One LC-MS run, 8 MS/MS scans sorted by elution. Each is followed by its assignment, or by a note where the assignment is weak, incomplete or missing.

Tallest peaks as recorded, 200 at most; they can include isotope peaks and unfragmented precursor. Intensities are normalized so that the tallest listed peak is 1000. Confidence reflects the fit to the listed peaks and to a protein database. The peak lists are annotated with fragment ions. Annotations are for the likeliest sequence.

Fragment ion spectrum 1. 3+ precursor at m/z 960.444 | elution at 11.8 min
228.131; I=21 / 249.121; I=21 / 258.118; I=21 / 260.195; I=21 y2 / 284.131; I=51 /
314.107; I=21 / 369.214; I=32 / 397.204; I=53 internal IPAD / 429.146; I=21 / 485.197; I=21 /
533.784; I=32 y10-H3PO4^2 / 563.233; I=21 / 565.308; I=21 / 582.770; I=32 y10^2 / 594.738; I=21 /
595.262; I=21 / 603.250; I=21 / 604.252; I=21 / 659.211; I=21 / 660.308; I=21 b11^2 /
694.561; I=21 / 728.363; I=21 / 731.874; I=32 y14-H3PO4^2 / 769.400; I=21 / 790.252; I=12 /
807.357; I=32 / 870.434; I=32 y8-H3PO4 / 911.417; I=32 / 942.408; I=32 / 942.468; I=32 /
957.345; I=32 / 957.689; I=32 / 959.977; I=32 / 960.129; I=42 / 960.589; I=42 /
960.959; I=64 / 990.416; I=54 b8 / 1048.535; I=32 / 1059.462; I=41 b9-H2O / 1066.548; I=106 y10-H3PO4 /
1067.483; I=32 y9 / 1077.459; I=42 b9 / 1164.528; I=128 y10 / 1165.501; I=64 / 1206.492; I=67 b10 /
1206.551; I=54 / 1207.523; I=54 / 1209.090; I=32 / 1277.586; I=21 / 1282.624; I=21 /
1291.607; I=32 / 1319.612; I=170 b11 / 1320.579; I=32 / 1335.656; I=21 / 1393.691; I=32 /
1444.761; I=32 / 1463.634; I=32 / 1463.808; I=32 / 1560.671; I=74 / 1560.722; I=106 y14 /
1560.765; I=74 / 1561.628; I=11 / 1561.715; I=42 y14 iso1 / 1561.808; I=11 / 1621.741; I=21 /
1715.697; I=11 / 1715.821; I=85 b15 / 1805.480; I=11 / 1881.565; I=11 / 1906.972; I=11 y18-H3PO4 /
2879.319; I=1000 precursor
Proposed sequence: HLESFNFDSEIPADLPVTSSS(ph)HELK
Assignment confidence: long shot
Next best: HLESFNFDSEIPADLPVTSS(ph)SHELK, long shot; HLESFNFDSEIPADLPVTS(ph)SSHELK, long shot; HLESFNFDSEIPADLPVT(ph)SSSHELK, long shot
Too few site-determining ions to place the modification firmly.

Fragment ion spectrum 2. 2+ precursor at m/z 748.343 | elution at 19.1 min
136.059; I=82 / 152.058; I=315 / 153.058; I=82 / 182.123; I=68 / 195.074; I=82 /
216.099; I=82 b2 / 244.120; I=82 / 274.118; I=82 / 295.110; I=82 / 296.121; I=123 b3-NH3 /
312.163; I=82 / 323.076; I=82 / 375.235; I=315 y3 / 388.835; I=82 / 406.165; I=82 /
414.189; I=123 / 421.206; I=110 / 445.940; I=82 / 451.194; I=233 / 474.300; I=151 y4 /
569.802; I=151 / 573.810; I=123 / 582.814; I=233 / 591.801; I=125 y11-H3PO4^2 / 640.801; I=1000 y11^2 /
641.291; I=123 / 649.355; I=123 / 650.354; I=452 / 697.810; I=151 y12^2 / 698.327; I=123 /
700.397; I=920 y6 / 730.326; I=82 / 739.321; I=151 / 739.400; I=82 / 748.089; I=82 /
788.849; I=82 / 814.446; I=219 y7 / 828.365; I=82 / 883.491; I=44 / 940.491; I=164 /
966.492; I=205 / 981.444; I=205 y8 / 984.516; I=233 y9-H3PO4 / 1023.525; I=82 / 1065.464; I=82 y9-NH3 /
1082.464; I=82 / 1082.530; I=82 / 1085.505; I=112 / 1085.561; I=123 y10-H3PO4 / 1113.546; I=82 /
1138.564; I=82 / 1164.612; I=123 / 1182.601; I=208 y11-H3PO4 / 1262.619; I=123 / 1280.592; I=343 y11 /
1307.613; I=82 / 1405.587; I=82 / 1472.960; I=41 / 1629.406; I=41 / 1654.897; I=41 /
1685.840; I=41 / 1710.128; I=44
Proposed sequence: TNPTTS(ph)NPEVSIR
Assignment confidence: very likely
Bonds covered: 7 of 12; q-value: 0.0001; Protein: ATP synthase subunit beta, chloroplastic (atpB, P19366); Order not shown by the fragments: P3-T5, P8-E9, S11-R13

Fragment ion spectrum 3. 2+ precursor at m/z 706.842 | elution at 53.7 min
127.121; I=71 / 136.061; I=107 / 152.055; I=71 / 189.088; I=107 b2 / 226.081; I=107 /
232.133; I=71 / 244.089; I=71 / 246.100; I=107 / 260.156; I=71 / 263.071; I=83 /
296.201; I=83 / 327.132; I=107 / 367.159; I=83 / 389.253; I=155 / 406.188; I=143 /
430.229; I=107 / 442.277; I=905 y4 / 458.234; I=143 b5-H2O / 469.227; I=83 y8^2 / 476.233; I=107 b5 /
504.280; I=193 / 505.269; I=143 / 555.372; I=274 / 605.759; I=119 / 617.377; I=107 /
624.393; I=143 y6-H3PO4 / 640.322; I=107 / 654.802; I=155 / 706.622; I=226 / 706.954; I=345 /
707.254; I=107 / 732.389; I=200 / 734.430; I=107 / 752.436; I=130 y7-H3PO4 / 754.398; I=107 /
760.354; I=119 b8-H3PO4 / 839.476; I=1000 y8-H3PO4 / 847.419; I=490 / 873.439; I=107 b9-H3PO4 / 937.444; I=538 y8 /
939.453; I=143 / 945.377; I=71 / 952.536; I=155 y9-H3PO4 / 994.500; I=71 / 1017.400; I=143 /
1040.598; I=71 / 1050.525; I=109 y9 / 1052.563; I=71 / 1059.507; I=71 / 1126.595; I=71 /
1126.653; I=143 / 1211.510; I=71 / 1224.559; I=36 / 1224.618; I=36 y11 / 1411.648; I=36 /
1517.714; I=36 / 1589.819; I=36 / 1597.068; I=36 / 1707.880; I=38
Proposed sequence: TSSSISQS(ph)LPLGR
Assignment confidence: very likely
Bonds covered: 4 of 12; Order not shown by the fragments: T1-S2, S6-L9, P10-R13

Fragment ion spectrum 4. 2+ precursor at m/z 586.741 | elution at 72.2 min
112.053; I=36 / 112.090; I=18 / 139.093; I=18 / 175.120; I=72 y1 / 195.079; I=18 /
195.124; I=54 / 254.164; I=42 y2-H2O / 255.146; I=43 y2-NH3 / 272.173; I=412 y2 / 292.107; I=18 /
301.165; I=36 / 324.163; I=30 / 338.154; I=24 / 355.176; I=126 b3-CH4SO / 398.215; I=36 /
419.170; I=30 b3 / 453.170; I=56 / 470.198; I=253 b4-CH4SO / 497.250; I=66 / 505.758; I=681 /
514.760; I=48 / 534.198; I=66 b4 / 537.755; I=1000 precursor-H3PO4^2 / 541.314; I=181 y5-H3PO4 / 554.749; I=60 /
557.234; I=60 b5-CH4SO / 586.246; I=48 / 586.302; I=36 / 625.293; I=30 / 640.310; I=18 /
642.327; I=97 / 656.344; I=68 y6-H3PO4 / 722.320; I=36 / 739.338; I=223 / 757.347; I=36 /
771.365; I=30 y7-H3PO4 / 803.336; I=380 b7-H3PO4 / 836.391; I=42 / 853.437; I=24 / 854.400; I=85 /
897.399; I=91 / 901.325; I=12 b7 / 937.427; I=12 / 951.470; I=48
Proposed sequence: RM(ox)DDSLS(ph)PR
Assignment confidence: very likely
Next best: RM(ox)DDS(ph)LSPR, long shot
Too few site-determining ions to place the modification firmly.
Bonds covered: 4 of 8; Order not shown by the fragments: R1-D3, S5-S7

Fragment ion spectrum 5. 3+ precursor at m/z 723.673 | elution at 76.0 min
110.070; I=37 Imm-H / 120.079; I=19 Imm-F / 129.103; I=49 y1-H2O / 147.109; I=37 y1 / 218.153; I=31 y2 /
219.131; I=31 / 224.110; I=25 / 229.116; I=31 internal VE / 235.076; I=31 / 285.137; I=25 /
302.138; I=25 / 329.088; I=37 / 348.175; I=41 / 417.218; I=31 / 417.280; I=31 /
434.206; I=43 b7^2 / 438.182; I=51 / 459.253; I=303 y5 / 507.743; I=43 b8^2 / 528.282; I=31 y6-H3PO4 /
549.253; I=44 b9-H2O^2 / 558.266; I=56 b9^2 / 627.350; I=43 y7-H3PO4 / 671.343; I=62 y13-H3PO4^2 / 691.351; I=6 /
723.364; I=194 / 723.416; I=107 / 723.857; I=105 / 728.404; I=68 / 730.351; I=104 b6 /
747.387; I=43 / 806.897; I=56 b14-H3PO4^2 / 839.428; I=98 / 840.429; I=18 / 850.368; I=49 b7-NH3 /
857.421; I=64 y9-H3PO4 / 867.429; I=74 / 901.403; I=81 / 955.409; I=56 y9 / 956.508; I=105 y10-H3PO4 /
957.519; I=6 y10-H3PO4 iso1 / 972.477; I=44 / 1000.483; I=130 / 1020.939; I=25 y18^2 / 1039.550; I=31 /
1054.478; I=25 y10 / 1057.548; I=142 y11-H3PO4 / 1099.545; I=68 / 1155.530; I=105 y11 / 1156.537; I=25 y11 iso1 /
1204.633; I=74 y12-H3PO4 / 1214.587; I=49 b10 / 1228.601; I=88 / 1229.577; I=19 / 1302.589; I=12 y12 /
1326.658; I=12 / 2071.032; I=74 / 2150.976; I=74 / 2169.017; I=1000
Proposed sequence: KSDVWNHFTVETVS(ph)PGSAK
Assignment confidence: near certain
Bonds covered: 9 of 18; Order not shown by the fragments: S2-N6, E11-S14, P15-S17

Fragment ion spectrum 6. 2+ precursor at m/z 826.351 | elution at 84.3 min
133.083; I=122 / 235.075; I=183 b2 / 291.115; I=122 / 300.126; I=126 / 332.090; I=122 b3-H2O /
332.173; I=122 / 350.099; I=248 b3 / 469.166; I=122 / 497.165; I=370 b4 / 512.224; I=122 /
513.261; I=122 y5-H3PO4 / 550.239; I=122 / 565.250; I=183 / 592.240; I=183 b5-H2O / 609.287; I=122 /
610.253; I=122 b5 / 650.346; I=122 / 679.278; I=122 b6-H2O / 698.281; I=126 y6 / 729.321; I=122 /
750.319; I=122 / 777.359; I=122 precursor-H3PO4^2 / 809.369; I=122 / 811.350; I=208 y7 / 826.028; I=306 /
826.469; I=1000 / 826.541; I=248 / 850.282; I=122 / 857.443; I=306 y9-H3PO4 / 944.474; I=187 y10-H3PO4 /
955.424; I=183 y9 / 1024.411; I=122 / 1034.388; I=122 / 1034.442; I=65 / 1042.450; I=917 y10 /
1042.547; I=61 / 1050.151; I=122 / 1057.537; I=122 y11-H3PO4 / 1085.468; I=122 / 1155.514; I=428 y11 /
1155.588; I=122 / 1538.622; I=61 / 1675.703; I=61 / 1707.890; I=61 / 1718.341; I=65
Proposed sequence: M(ox)SDFLSGSLSAES(ph)PK
Assignment confidence: very likely
Bonds covered: 7 of 14; Order not shown by the fragments: M1-S2, G7-S8, S10-K15

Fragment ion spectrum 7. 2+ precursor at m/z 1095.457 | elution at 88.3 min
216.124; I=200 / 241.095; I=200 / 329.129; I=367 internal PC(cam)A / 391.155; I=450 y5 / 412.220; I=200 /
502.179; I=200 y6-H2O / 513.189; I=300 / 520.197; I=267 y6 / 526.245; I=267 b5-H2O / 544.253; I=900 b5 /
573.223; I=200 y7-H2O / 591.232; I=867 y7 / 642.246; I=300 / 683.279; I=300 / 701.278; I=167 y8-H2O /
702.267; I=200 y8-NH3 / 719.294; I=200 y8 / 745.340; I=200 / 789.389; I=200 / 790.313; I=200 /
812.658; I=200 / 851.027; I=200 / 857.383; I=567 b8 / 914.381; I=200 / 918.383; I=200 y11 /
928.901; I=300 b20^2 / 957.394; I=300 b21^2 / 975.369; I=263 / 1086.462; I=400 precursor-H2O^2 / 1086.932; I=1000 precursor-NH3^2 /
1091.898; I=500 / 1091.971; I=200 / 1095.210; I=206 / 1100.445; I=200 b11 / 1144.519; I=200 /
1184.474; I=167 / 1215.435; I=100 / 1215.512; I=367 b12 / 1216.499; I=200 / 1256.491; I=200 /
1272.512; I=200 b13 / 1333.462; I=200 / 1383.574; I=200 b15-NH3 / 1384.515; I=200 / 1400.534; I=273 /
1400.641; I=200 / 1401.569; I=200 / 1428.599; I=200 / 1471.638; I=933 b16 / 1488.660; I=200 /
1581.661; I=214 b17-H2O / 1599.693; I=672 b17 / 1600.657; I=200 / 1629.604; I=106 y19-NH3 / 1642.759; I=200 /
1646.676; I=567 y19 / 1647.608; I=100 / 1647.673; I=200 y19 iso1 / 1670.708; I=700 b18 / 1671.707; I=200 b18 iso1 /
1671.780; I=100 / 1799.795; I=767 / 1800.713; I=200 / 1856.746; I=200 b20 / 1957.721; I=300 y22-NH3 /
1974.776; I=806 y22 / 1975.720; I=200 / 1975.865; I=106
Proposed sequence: KSPC(cam)APSEGGEDGGAAQAEGGSGN
Assignment confidence: very likely
Bonds covered: 12 of 23; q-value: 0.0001; Order not shown by the fragments: K1-S2, P3-A5, P6-E8, G9-E11, G14-A16, S22-N24

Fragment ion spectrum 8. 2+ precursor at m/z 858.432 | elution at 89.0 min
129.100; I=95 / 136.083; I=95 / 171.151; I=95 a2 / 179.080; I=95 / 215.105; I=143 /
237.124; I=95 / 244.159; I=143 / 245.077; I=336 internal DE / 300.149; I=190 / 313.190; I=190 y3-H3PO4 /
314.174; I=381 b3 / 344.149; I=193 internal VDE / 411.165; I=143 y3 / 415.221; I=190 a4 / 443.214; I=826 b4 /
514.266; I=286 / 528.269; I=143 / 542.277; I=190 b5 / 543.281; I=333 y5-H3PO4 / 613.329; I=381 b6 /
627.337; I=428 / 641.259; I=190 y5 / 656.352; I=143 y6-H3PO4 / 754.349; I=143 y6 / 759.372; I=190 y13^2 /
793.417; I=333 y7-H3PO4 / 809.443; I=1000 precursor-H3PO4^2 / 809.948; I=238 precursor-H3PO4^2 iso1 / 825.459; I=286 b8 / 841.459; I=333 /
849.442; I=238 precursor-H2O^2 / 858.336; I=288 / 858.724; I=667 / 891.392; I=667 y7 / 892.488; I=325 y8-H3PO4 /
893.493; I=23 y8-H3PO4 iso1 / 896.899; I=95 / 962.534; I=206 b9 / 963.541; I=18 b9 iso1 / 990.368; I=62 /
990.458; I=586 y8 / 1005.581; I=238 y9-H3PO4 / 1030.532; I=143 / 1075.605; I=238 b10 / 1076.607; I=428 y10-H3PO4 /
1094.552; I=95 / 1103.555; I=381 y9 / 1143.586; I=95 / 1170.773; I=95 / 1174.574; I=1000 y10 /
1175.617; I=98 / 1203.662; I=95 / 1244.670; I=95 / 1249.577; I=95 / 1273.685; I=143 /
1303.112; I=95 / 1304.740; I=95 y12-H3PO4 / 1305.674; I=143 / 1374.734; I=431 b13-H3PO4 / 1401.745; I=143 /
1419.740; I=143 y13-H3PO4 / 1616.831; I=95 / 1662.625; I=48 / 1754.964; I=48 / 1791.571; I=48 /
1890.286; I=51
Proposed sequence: VVDEVAIVHLTES(ph)PK
Assignment confidence: near certain
Bonds covered: 10 of 14; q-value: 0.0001; Order not shown by the fragments: T11-E12, S13-K15

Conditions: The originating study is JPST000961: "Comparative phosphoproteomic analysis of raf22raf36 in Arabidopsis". The sample derives from Arabidopsis thaliana. Cleavage enzyme: trypsin. These spectra were measured on TripleTOF 5600.